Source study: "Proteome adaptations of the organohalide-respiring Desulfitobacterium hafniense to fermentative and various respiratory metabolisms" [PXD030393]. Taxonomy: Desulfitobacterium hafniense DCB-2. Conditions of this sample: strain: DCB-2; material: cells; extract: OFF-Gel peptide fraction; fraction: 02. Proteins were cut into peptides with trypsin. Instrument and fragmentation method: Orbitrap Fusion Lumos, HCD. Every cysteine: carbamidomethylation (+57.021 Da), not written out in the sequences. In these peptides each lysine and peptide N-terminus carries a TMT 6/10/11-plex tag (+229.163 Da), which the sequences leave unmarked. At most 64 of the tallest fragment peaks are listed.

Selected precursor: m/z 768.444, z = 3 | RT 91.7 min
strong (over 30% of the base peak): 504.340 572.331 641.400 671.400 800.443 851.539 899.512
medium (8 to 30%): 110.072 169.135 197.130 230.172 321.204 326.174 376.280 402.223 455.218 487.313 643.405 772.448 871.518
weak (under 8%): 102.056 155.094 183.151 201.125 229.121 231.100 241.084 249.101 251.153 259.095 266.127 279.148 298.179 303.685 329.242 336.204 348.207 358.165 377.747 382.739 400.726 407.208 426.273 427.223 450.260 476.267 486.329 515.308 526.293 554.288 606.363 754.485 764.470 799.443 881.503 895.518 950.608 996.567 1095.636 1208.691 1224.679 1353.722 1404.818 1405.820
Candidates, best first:
#1 GDLGVEVPVEEVPIHQK | 99%
Modifications: only the fixed ones
Molecular formula: C98[13C]8H173N23[15N]2O31
Backbone bonds with an ion: 15 of 16
Source protein: Pyruvate kinase (Dhaf_2755, B8FWG8)
Peaks accounted for: 102.056 is immonium E, 110.072 is immonium H, 169.135 is internal VP-CO, 197.130 is internal VP, 201.125 is internal DL-CO, 229.121 is internal DL, 230.172 is whole tag, 231.100 is internal EE-CO, 241.084 is internal EE-H2O, 251.153 is internal IH, 259.095 is internal EE, 266.127 is internal HQ, 321.204 is y3^2+, 326.174 is internal EVP, 348.207 is internal PIH, 358.165 is internal VEE, 376.280 is y1, 377.747 is y4^2+, 402.223 is b2, 426.273 is y5^2+, 455.218 is internal PVEE, 476.267 is internal PIHQ, 486.329 is y2-H2O, 487.313 is a3, 504.340 is y2, 515.308 is b3, 554.288 is internal PVEEV, 572.331 is b4, 641.400 is y3, 643.405 is a5, 671.400 is b5, 754.485 is y4, 772.448 is a6, 800.443 is b6, 851.539 is y5, 871.518 is a7, 881.503 is b7-H2O, 899.512 is b7, 950.608 is y6, 996.567 is b8, 1095.636 is b9, 1208.691 is y8, 1224.679 is b10, 1353.722 is b11, 1404.818 is y10, 1405.820 is y10 13C